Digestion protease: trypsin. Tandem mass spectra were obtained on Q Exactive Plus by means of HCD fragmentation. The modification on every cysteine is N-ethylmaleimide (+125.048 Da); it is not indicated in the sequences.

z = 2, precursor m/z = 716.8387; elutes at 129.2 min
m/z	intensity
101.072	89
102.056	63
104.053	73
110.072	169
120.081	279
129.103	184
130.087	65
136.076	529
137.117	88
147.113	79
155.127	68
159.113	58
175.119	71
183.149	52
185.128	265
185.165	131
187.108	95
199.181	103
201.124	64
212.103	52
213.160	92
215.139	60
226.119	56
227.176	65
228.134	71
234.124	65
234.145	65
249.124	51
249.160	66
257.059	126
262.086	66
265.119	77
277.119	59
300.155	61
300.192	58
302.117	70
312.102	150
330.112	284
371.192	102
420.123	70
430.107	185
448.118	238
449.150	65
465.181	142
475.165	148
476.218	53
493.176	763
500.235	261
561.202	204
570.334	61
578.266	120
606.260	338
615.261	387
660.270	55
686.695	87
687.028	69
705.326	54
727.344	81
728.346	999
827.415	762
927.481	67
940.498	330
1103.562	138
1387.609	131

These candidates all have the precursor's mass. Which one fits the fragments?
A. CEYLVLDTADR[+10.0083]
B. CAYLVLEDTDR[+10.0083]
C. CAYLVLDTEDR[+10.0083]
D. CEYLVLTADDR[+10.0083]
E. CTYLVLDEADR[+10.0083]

Option: E; peptide: CTYLVLDEADR[+10.0083].

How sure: very strong, 98%
Fragment matches: {"imm E": 102.056, "imm Y": 136.076, "y1": 185.128, "internal LV-CO": 185.165, "internal LV": 213.160, "internal TY": 265.119, "y2": 300.155, "a2": 302.117, "b2-H2O": 312.102, "b2": 330.112, "y3": 371.192, "a3": 465.181, "b3-H2O": 475.165, "b3": 493.176, "y4": 500.235, "a4": 578.266, "b4": 606.260, "y5": 615.261, "b5": 705.326, "y6": 728.346, "y7": 827.415, "y8": 940.498, "y9": 1103.562}